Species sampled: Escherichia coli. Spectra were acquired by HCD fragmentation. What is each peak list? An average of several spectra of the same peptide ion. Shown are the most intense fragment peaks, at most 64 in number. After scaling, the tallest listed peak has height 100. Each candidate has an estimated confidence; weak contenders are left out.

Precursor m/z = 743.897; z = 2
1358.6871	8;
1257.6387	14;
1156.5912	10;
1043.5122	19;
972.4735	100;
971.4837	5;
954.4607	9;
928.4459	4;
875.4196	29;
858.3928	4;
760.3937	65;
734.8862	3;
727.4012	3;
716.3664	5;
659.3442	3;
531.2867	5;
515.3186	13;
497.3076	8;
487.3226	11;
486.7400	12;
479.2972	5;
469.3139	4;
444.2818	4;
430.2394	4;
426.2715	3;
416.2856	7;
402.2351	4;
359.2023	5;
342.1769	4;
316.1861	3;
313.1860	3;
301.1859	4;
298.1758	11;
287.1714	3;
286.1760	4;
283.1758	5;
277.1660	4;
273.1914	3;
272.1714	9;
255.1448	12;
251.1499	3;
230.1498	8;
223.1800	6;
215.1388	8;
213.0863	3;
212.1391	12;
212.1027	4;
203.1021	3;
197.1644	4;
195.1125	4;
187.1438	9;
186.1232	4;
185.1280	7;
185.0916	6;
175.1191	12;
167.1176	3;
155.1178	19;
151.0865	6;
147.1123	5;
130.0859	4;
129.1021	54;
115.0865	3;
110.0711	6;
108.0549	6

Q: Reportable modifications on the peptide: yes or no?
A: Yes, this peptide carries deamidation on N7.

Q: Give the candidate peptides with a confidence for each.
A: {"KTTLAPN[Deamidated]TQTASPR": 0.99}

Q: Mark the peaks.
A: 175.1191 y1, 185.0916 int(SP), 185.1280 int(LA), 187.1438 int(TL-CO), 203.1021 int(TT), 212.1391 b2-H2O, 213.0863 int(PN[Deamidated]), 215.1388 int(TL), 230.1498 b2, 255.1448 y2-NH3, 272.1714 y2, 286.1760 int(TLA), 298.1758 int(TTL-H2O), 313.1860 b3-H2O, 316.1861 int(TTL), 342.1769 y3-NH3, 359.2023 y3, 416.2856 a4, 426.2715 b4-H2O, 430.2394 y4, 444.2818 b4, 486.7400 y9²⁺, 487.3226 a5, 497.3076 b5-H2O, 515.3186 b5, 531.2867 y5, 659.3442 y6, 727.4012 b7, 734.8862 parent-H2O²⁺, 760.3937 y7, 858.3928 y8-NH3, 875.4196 y8, 954.4607 y9-H2O, 972.4735 y9, 1043.5122 y10, 1156.5912 y11, 1257.6387 y12, 1358.6871 y13

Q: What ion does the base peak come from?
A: You are looking at y9 at m/z 972.4735, which corresponds to the last 9 residues (PNTQTASPR), charge 1+.

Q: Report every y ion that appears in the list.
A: y1, y2, y3, y4, y5, y6, y7, y8, y9, y10, y11, y12 and y13.

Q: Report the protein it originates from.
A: Lactose operon repressor (lacI, P03023), residues 327 to 340.

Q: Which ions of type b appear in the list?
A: b2, b4, b5 and b7.